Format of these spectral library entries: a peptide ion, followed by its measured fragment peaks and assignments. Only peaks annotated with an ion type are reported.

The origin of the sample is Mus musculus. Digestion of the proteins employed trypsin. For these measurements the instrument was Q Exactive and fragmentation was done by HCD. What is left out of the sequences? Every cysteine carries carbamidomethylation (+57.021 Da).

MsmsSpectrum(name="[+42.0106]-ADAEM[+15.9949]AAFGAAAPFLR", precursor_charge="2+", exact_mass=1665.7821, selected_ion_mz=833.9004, mz_array=[120.080,175.118,229.080,277.084,300.119,429.160,463.147,532.322,576.197,647.230,802.455,949.519,1020.558], intensity_array=[26,33,29,24,37,41,33,65,49,60,73,100,46], label=["Imm-F","y1","b2","int. EM[+15.9949]","b3","b4","int. DAEM[+15.9949]","y4","b5","b6","y8","y9","y10"])
Certainty: 0.99

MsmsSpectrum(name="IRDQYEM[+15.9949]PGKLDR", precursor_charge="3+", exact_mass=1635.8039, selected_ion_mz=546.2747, mz_array=[127.086,136.075,175.118,186.123,244.093,253.165,270.190,277.084,283.175,290.146,293.111,343.203,384.721,385.219,396.259,403.195,403.229,416.718,485.284,496.254,513.279,524.940,525.276,531.324,588.345,648.345,659.308,668.368,676.340,685.397,768.433,777.386,805.380,888.418,897.474,952.408], intensity_array=[4,34,53,6,4,6,5,4,9,5,4,29,6,14,7,6,20,10,4,5,25,39,43,11,33,16,4,9,29,100,4,10,62,13,5,5], label=["b2-NH3(2+)","Imm-Y","y1","int. GK","int. DQ","b2-NH3","b2","int. EM[+15.9949]","int. PGK","y2","int. YE","y6(2+)","y7-CH4SO(2+)","b3","int. PGKL","b6(2+)","y3","y7(2+)","a4","b4-NH3","b4","p-CH4SO(3+)","p-CH4SO(3+)+i","y4","y5","a5","b5-NH3","y6-NH3","b5","y6","y7-CH4SO","a6","b6","b7-CH4SO","y8-CH4SO","b7"])
Certainty: 0.99

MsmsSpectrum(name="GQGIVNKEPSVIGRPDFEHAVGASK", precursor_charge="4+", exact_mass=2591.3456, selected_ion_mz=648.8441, mz_array=[186.087,226.081,228.134,234.145,243.108,243.145,305.181,342.213,362.203,372.187,461.272,471.257,532.306,589.644,669.364,685.842,742.385,742.887,791.918,803.097,826.436,835.434,874.957,875.456,883.962,939.976,945.474,948.486,962.495,1012.528], intensity_array=[32,9,7,14,36,15,8,8,29,8,20,14,19,7,11,16,22,24,9,13,10,15,7,10,100,9,8,24,18,8], label=["b2","b3-NH3","int. AVG","y2","b3","int. NK","y3","int. VNK","y4","int. NKE","y5","int. VNKE","y6","y17(3+)","y7","y13(2+)","y14(2+)","y14(2+)+i","y15(2+)","y23(3+)","b8","y16(2+)","y17-H2O(2+)","y17-NH3(2+)","y17(2+)","y18-NH3(2+)","y9","y18(2+)","b18(2+)","y19(2+)"])
Certainty: 0.99

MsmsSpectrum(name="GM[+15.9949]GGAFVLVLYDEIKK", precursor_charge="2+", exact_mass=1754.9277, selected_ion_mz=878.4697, mz_array=[129.102,136.075,141.065,147.112,205.064,275.207,319.107,326.144,333.122,390.143,473.213,517.335,521.225,572.280,795.420,908.506,1007.573,1120.657,1219.722,1366.787,1551.879], intensity_array=[32,24,21,19,23,26,21,46,15,21,32,25,17,22,37,71,53,100,46,33,28], label=["y1-H2O","Imm-Y","b2-CH4SO","y1","b2","y2","b4","b5-CH4SO","int. M[+15.9949]GGA","b5","b6-CH4SO","y4","int. LYDE","b7-CH4SO","y6","y7","y8","y9","y10","y11","y14"])
Certainty: 0.99

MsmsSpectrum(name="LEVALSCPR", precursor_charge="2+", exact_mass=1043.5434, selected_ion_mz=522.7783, mz_array=[84.045,86.097,102.055,112.087,175.118,215.138,243.133,519.234,632.318,703.352,802.421], intensity_array=[14,100,16,16,49,16,18,12,8,16,15], label=["Imm-E-H2O","Imm-L/I","Imm-E","Imm-R-NH3","y1","a2","b2","y4","y5","y6","y7"])
Certainty: 0.98

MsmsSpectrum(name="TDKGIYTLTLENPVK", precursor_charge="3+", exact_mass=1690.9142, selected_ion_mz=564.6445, mz_array=[129.102,130.086,136.075,147.112,173.091,246.180,311.170,343.233,402.197,457.275,515.280,586.318,678.342,699.401,761.378,779.393,800.448,913.533], intensity_array=[89,34,82,51,12,13,15,72,11,46,23,73,26,56,29,33,100,18], label=["y1-H2O","y1-NH3","Imm-Y","y1","b3(2+)","y2","int. NPV","y3","b4","y4","b5","y5","b6","y6","b7-H2O","b7","y7","y8"])
Certainty: 0.99